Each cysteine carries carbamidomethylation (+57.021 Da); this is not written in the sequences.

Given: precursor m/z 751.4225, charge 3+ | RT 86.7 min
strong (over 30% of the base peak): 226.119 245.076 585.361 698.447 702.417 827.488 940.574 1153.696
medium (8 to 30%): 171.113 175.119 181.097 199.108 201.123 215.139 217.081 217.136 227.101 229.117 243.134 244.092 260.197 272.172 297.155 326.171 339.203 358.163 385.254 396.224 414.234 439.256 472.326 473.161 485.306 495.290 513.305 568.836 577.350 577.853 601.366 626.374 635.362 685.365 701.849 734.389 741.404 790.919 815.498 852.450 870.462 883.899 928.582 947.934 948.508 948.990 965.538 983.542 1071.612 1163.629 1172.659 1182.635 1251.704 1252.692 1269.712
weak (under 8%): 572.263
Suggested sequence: LGGSVVLDQ(deam)LPTMLEIPEVIK (prob. 0.98)
PTMs: deamidation on Q9
Monoisotopic mass: 2251.2385 Da
Precursor error: +3.2 ppm
Matched intensity: 60%
Cleavages seen: 12 of 20
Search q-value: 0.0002
Protein match: Uncharacterized protein (PSYICH_LOCUS10826, A0A9P0CZT8)
Protein positions: 298-318
Neutral mass: 2251.246 Da
Stretches of unproven order: L1-G2, G3-V5, L7-Q9, P17-V19, I20-K21
What each peak is: 260.197 is y2, 585.361 is y5, 698.447 is y6, 827.488 is y7, 940.574 is y8, 1071.612 is y9, 1172.659 is y10, 1269.712 is y11, 635.362 is y11(2+), 171.113 is b2, 414.234 is b5, 513.305 is b6, 870.462 is b9, 983.542 is b10, 1251.704 is y11-H2O, 1252.692 is y11-NH3, 297.155 is b4-H2O, 396.224 is b5-H2O, 495.290 is b6-H2O, 852.450 is b9-H2O, 965.538 is b10-H2O, 1163.629 is b12-H2O, 485.306 is a6, 181.097 is PT-H2O internal, 199.108 is PT internal, 201.123 is LD-CO internal, 215.139 is Q(deam)L-CO internal, 217.081 is DQ(deam)-CO internal, 227.101 is PE internal, 229.117 is LD internal, 243.134 is Q(deam)L internal, 245.076 is DQ(deam) internal, 326.171 is PEV internal, 358.163 is LDQ(deam) internal, 439.256 is IPEV internal

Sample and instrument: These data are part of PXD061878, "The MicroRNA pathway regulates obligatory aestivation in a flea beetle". Organism of origin: Psylliodes chrysocephalus. Sample conditions: material: whole body, adult females (pool of 4). Peptides were generated by digestion with trypsin. These are HCD spectra acquired on Q Exactive.